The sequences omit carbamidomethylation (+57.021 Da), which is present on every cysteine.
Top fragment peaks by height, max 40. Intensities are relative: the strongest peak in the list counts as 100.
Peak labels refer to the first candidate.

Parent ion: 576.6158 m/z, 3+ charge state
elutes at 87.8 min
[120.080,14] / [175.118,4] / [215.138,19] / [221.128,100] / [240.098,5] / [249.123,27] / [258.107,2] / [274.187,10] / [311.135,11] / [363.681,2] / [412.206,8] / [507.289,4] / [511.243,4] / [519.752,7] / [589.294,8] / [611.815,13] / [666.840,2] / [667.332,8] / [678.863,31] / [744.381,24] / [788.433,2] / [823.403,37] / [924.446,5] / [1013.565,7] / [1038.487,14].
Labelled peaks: 120.080 = imm(F), 175.118 = y1, 221.128 = a2, 240.098 = int(EQ-H2O), 249.123 = b2, 258.107 = int(EQ), 274.187 = y2, 363.681 = y6++, 412.206 = y7++, 511.243 = y9-NH3++, 519.752 = y9++, 589.294 = y5, 611.815 = y11++, 666.840 = y12-H2O++, 667.332 = y12-NH3++, 823.403 = y7, 924.446 = y8, 1038.487 = y9
Match: TFEQAINTPHGEEVR
Assignment confidence: 99%
Modifications: none | Molecular formula: C74H114N22O26 | Calculated monoisotopic mass: 1726.8275 Da | Explained intensity: 73% | Bonds covered: 9 of 14 | Species: Pseudomonas putida | Precursor neutral mass: 1726.826 Da | Order not shown by the fragments: T1-F2, E3-Q4, A5-I6, G11-E13

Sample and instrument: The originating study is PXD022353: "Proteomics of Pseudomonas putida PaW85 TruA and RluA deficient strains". Species sampled: Pseudomonas putida KT2440. Experimental condition: strain: PaW85 (KT2440 isogenic); material: whole cells; genotype: wild type; medium: M9 glucose + casamino acids; time: mid-log phase. Digestion protease: trypsin. Run on LTQ Orbitrap XL.